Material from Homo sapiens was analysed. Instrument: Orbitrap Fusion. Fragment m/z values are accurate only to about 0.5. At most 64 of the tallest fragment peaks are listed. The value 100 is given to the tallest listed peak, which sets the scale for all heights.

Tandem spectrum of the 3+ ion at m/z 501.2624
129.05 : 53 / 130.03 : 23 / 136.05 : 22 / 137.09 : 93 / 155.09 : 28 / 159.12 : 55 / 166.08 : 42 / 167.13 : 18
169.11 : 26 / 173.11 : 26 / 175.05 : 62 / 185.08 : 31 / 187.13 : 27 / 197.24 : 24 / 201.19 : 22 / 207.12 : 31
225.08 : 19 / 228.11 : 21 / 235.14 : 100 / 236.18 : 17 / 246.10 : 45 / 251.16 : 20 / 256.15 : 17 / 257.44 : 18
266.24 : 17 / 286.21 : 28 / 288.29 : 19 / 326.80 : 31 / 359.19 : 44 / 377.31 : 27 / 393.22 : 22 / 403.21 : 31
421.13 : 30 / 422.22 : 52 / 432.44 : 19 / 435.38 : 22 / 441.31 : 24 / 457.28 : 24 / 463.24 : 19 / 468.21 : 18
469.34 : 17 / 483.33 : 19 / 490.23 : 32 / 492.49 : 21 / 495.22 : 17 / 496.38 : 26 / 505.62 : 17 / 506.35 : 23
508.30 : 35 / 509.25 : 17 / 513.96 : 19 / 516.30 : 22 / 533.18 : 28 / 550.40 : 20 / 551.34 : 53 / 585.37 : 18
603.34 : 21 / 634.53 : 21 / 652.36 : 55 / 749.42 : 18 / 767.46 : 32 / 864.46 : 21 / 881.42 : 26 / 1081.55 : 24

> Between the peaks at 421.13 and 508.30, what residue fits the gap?
That is a gap of 87.17, so it matches serine (S) (residue mass 87.03).

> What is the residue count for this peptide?
It contains 13 residues.

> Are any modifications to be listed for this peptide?
Yes. Modification entry: a heavy SILAC label on R12 and a heavy SILAC label on K13.

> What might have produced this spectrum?
PHSVSLNDTETR(+10.01)K(+8.01)
P(correct): 0.99

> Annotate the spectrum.
y1 155.09, y3 422.22, y4 551.34, y5 652.36, y5++ 326.80, y6 767.46, y7 881.42, y7++ 441.31, y9 1081.55, y11++ 634.53, b2 235.14, b4 421.13, b5 508.30, y1-H2O 137.09, y6-H2O 749.42, b4-H2O 403.21, b5-H2O 490.23, b6-H2O 603.34, b7-H2O++ 359.19, a2 207.12, a4 393.22, parent-H2O+++ 495.22

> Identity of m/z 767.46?
The annotation at m/z 767.46 is y6, which stands for the last 6 residues (DTETRK), charge 1+.

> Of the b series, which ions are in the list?
b2, b4 and b5.

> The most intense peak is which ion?
The annotation at m/z 235.14 is b2, which stands for the first 2 residues (PH), charge 1+.